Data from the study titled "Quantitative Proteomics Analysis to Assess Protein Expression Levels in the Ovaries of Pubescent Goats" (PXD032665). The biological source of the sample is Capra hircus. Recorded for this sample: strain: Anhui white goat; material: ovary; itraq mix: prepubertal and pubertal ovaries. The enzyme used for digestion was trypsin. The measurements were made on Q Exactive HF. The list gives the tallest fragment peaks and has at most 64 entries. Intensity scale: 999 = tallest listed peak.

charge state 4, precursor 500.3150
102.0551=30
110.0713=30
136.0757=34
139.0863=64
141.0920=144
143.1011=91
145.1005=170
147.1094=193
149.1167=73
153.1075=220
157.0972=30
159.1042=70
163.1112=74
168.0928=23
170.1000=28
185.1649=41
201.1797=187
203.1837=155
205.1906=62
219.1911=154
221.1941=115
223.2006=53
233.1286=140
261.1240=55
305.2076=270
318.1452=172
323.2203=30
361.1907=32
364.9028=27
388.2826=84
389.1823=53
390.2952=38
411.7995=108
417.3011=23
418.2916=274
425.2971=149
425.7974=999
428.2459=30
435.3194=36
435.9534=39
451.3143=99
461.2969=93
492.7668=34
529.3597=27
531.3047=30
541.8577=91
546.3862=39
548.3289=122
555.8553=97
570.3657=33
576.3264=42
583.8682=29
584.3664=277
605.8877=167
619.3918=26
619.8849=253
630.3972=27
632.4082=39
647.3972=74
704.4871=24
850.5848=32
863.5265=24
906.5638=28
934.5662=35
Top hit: [iTRAQ8plex]-LK[iTRAQ8plex]PYGALVD[Dehydrated]K[iTRAQ8plex] - good
Modified residues: an iTRAQ 8-plex tag on the N-terminus, an iTRAQ 8-plex tag on K2, dehydration on D9 and an iTRAQ 8-plex tag on K10
Formula: C73[13C]21H156N21[15N]3O22
Calculated mass: 1997.2442 Da
Matched intensity: 41%
Bonds covered: 8 of 9
Precursor neutral mass: 1997.231 Da
Residues whose order the peaks leave open: P3-Y4
Marked peaks:
  136.08 immonium Y
  305.21 tag ion
  390.30 a1
  418.29 b1
  425.80 b2++
  451.31 y1
  531.30 y2-NH3
  548.33 y2
  555.86 b4++
  584.37 b5++
  619.88 b6++
  647.40 y3
  850.58 b2